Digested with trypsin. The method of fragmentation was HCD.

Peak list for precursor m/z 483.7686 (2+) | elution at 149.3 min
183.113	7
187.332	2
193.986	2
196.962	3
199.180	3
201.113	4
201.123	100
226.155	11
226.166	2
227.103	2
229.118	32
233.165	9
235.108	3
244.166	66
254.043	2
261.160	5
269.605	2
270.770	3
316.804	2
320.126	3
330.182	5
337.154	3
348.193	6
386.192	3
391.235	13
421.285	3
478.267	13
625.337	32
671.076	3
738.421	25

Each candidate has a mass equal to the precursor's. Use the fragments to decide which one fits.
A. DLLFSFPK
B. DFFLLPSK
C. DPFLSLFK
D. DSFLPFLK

Option: A; peptide: DLLFSFPK.

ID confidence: 0.99
Peak identities: 244.166 = y2, 391.235 = y3, 478.267 = y4, 625.337 = y5, 738.421 = y6, 229.118 = b2, 226.155 = y2-H2O, 201.123 = a2, 233.165 = int LF-CO, 235.108 = int FS, 261.160 = int LF, 330.182 = int LFS-H2O, 348.193 = int LFS